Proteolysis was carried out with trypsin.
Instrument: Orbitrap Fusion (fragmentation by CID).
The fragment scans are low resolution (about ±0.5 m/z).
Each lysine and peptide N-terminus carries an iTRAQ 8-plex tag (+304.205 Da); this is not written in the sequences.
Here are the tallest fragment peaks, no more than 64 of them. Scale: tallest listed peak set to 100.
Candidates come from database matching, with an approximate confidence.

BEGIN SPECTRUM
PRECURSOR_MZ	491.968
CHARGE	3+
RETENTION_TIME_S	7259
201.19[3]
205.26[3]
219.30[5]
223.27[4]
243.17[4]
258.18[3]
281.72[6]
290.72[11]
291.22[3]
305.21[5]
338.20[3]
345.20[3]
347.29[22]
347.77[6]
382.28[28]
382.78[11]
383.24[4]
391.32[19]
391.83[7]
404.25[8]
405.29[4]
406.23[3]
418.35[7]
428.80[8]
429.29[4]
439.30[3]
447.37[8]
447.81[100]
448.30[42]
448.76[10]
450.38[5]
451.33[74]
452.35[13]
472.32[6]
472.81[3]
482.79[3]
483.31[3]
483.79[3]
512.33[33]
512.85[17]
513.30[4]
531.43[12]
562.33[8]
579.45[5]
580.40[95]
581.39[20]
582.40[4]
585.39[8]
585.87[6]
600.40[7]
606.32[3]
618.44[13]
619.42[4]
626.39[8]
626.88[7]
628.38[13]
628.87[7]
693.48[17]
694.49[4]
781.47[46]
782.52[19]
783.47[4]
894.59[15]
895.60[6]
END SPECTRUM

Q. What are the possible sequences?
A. LLSYLEK, very high

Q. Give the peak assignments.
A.
447.81: b5(2+)
580.40: y2
451.33: y1
781.47: b4
512.33: b6(2+)
382.28: b4-18(2+)
347.29: y3(2+)
581.39: y2 13C
782.52: b4 13C
391.32: b4(2+)
693.48: y3
894.59: b5
452.35: y1 13C
618.44: b3
531.43: b2
290.72: y2(2+)
562.33: y2-18
428.80: y4(2+)
418.35: b1
600.40: b3-18
895.60: b5 13C
472.32: y5(2+)
694.49: y3 13C
619.42: b3 13C

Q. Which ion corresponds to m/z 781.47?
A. m/z 781.47 is b4: the first 4 residues (LLSY), charge 1+.